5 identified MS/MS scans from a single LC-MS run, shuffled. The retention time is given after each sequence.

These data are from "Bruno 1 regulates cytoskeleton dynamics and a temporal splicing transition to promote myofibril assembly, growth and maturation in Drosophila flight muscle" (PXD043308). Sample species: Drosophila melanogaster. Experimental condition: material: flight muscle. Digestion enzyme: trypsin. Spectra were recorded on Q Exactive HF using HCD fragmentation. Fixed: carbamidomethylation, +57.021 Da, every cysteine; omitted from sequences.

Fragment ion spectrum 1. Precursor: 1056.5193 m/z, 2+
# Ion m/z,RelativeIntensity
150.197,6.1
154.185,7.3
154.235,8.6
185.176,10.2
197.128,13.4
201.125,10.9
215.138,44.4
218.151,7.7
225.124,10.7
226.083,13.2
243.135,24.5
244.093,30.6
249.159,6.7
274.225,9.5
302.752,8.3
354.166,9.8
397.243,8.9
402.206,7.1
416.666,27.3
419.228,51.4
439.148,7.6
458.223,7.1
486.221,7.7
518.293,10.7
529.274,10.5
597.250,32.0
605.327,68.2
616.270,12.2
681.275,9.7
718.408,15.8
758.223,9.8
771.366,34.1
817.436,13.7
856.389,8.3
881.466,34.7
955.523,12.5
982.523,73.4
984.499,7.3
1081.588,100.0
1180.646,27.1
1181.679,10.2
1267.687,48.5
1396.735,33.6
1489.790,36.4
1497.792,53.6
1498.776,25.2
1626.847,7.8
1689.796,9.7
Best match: ELENETESVVTYLSVSNAK, probability 99%
Explained peaks:
218.151 y2+
419.228 y4+
518.293 y5+
605.327 y6+
718.408 y7+
881.466 y8+
982.523 y9+
1081.588 y10+
1180.646 y11+
1267.687 y12+
1396.735 y13+
1497.792 y14+
1626.847 y15+
243.135 b2+
486.221 b4+
201.125 y2-NH3+
402.206 y4-NH3+
225.124 b2-H2O+
354.166 b3-H2O+
597.250 b5-H2O+
215.138 a2+
458.223 a4+
226.083 EN-H2O internal
244.093 EN internal
tR = 65.4 min

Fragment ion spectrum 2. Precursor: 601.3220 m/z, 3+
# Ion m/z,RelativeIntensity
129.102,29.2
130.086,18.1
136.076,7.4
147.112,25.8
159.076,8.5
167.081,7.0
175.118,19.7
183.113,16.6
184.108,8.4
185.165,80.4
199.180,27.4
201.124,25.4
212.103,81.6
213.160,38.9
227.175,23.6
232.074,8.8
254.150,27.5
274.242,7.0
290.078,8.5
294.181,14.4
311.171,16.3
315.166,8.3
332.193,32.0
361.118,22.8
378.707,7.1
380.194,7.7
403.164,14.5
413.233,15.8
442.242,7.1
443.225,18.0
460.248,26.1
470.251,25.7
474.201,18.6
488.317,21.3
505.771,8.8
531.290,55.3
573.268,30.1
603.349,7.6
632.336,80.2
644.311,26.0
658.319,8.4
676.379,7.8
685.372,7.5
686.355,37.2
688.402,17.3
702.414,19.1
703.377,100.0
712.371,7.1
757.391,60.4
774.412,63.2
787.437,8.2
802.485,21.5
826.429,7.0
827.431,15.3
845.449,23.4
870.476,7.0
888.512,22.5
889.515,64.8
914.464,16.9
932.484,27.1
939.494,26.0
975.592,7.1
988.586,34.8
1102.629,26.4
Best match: IVACEIALSAAATAQNAK, probability 99%
Explained peaks:
147.112 y1+
332.193 y3+
460.248 y4+
531.290 y5+
632.336 y6+
703.377 y7+
774.412 y8+
845.449 y9+
932.484 y10+
213.160 b2+
573.268 b5+
686.355 b6+
757.391 b7+
870.476 b8+
129.102 y1-H2O+
130.086 y1-NH3+
201.124 y2-NH3+
315.166 y3-NH3+
442.242 y4-H2O+
443.225 y4-NH3+
378.707 y8-H2O++
827.431 y9-H2O+
914.464 y10-H2O+
939.494 b9-H2O+
185.165 a2+
159.076 SA internal
232.074 AC internal
290.078 CE internal
361.118 ACE internal
403.164 CEI internal
474.201 ACEI internal
tR = 60.6 min

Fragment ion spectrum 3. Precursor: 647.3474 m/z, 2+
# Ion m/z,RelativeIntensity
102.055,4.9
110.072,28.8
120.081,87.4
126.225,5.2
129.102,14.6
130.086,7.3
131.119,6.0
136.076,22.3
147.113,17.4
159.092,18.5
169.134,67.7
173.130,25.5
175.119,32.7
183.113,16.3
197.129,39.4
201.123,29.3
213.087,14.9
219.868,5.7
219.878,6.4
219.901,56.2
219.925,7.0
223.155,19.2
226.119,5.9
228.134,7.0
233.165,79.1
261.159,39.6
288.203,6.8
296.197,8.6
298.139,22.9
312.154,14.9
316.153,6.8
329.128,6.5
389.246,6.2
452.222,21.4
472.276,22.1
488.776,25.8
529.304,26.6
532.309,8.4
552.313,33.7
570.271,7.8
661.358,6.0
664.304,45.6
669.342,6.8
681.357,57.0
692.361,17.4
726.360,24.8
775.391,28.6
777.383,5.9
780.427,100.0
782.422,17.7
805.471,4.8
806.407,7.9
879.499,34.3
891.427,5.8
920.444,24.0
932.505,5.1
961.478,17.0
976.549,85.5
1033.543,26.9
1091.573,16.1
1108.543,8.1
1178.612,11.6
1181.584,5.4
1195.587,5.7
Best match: IFINNYGPLDK, probability 99%
Explained peaks:
147.113 y1+
472.276 y4+
529.304 y5+
692.361 y6+
806.407 y7+
920.444 y8+
1033.543 y9+
261.159 b2+
129.102 y1-H2O+
130.086 y1-NH3+
233.165 a2+
120.081 Imm-F
136.076 Imm-Y
Probably co-isolated: CPAVAAVGPVENLPDYNR (3+, m/z 647.99): y1+ 175.119, b3+ 329.128, y3+ 452.222, b6+ 570.271, y5+ 664.304, b7+ 669.342, b8+ 726.360, y7+ 891.427
tR = 56.4 min

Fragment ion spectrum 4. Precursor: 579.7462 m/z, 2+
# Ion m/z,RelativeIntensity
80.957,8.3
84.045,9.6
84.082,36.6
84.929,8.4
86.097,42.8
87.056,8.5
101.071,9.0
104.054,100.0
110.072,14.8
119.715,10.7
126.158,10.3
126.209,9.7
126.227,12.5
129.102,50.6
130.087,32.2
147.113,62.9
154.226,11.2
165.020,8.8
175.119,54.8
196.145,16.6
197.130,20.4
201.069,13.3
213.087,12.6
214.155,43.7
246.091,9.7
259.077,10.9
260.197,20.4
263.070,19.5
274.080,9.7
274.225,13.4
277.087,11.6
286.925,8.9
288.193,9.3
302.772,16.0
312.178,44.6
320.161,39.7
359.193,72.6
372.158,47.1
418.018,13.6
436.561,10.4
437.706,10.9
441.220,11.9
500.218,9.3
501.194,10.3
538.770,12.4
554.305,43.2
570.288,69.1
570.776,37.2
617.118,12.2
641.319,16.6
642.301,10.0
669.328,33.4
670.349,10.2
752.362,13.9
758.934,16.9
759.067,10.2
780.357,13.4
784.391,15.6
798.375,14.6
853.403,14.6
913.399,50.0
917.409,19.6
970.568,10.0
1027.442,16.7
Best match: MNDEDLEHR, probability 99%
Explained peaks:
175.119 y1+
312.178 y2+
441.220 y3+
554.305 y4+
669.328 y5+
798.375 y6+
913.399 y7+
1027.442 y8+
246.091 b2+
780.357 y6-H2O+
84.045 Imm-E-H2O
86.097 Imm-L/I
87.056 Imm-N
104.054 Imm-M
110.072 Imm-H
tR = 31.1 min

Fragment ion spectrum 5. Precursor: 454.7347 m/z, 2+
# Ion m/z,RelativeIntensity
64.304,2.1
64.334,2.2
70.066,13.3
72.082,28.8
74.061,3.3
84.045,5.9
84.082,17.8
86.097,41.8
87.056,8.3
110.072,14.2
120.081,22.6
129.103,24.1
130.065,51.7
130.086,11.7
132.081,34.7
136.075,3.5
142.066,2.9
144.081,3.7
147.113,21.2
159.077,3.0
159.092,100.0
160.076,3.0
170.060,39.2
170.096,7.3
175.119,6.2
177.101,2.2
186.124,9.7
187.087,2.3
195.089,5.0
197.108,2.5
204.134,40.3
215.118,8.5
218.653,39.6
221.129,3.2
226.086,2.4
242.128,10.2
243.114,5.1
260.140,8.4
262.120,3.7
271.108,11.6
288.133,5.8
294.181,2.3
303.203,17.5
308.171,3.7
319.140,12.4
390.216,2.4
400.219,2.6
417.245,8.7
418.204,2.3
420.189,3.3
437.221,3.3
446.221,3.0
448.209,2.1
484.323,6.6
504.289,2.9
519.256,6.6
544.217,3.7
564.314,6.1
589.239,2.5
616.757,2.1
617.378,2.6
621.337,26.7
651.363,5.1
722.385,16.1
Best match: WTGFNVGK, probability 99%
Explained peaks:
147.113 y1+
204.134 y2+
303.203 y3+
417.245 y4+
564.314 y5+
621.337 y6+
722.385 y7+
288.133 b2+
129.103 y1-H2O+
130.086 y1-NH3+
186.124 y2-H2O+
400.219 y4-NH3+
589.239 b5-NH3+
260.140 a2+
446.221 precursor-NH3++
159.077 TG internal
262.120 FN internal
319.140 GFN internal
420.189 TGFN internal
72.082 Imm-V
74.061 Imm-T
84.082 Imm-K-NH3
87.056 Imm-N
120.081 Imm-F
159.092 Imm-W
tR = 48.6 min